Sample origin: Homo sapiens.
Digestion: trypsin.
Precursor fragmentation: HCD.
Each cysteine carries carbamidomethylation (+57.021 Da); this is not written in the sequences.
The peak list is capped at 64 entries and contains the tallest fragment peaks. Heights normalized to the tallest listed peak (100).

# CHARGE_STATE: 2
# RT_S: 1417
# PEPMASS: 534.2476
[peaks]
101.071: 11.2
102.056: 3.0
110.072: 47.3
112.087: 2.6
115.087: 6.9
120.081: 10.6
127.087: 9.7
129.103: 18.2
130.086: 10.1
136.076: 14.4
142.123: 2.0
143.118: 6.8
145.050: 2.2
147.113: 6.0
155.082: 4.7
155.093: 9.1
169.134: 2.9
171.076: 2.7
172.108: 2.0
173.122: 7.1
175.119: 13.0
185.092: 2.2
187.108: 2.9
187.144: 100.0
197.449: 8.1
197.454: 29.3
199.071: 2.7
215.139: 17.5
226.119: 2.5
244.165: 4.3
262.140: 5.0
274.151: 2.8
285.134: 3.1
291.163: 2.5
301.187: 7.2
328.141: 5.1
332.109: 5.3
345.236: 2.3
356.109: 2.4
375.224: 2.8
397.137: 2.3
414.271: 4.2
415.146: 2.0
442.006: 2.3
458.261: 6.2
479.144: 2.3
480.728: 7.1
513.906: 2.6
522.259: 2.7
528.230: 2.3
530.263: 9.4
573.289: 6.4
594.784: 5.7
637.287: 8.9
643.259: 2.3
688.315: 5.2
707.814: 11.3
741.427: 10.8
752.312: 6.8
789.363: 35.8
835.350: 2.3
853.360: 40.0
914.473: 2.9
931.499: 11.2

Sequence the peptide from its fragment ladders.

The 2+ precursor at m/z 534.2476 corresponds to a neutral mass of 1066.481 Da.

y series | from C-terminus | start H2O + H+ (19.018):
y1 147.113: +128.095 = K
y2 262.140: +115.027 = D
y3 375.224: +113.084 = L/I
y4 522.259: +147.035 = M(+15.99)
y5 637.287: +115.028 = D
y6 752.312: +115.025 = D
y7 853.360: +101.048 = T
From the end of the y ladder to the whole peptide (MH+): 214.13 = a gap consistent with L/I + T

Sequence with mass gaps: (214.13 Da)TDDM[Oxidation]LDK. L = Leu or Ile.

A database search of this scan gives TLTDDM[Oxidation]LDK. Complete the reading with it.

TL accounts for the 214.13 gap (calc. 214.132).
Total: 1066.485 Da calculated, 1066.481 Da from the precursor.

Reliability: 90%
Labelled peaks: 129.103 [y1-H2O]; 130.086 [y1-NH3]; 147.113 [y1]; 187.144 [a2]; 215.139 [b2]; 262.140 [y2]; 332.109 [int. TDD]; 375.224 [y3]; 458.261 [y4-CH4SO]; 479.144 [int. TDDM[Oxidation]]; 522.259 [y4]; 528.230 [b5-H2O]; 573.289 [y5-CH4SO]; 637.287 [y5]; 688.315 [y6-CH4SO]; 752.312 [y6]; 789.363 [y7-CH4SO]; 835.350 [y7-H2O]; 853.360 [y7]